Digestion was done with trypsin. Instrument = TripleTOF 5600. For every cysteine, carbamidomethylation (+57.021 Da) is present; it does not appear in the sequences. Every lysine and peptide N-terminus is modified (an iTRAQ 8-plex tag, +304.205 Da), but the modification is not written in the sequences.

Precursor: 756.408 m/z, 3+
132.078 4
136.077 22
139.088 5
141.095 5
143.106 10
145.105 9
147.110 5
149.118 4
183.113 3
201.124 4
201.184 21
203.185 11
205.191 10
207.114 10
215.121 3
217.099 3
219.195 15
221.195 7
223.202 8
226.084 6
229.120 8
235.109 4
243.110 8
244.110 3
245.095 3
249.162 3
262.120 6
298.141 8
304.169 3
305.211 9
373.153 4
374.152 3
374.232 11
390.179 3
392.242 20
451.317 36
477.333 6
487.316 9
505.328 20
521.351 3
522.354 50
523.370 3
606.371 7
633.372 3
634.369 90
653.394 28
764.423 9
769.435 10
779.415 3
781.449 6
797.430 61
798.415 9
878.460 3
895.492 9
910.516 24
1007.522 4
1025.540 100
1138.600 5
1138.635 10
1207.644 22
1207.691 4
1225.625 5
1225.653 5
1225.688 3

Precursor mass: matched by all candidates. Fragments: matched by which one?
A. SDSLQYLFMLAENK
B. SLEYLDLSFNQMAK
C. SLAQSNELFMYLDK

B
b and y ions matched to peaks: 2 for A, 13 for B and 3 for C.

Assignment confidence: confident
Peak labels: Imm-Y 136.077, internal LS-H2O 183.113, internal LS 201.124, internal NQ 243.110, internal FN 262.120, intact tag 305.211, internal FNQ 390.179, b1 392.242, y1 451.317, a2 477.333, b2-H2O 487.316, b2 505.328, y2 522.354, a3 606.371, b3 634.369, y3 653.394, y4-NH3 764.423, a4 769.435, b4-H2O 779.415, y4 781.449, b4 797.430, y5-NH3 878.460, y5 895.492, b5 910.516, b6-H2O 1007.522, b6 1025.540, b7 1138.635, b8-H2O 1207.644, b8 1225.653